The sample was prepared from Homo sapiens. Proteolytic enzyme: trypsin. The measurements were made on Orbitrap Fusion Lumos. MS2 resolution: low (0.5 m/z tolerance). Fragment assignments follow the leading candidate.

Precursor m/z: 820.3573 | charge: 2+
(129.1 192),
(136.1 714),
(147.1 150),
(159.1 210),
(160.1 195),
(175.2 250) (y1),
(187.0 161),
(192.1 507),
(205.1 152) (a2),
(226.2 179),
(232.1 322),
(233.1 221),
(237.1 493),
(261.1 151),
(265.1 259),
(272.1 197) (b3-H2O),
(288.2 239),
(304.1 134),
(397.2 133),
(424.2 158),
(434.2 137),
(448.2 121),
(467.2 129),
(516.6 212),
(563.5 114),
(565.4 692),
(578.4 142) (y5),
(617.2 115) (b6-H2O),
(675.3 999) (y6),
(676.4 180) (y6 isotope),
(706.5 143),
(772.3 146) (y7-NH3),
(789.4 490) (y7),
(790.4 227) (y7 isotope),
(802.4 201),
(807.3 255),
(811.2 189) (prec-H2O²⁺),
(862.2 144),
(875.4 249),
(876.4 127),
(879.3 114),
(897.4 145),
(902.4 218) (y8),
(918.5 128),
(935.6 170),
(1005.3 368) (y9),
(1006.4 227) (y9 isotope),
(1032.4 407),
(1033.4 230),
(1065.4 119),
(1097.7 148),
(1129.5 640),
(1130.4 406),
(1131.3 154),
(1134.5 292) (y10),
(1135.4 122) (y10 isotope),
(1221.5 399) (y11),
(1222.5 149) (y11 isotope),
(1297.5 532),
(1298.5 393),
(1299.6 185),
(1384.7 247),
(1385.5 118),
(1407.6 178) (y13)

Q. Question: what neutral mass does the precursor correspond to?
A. Subtract 1.00728 from the m/z and multiply the result by 2: 1638.700 Da.

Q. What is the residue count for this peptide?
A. Number of residues: 15.

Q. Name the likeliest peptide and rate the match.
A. {"MTGESECLNPSTQSR": 0.99}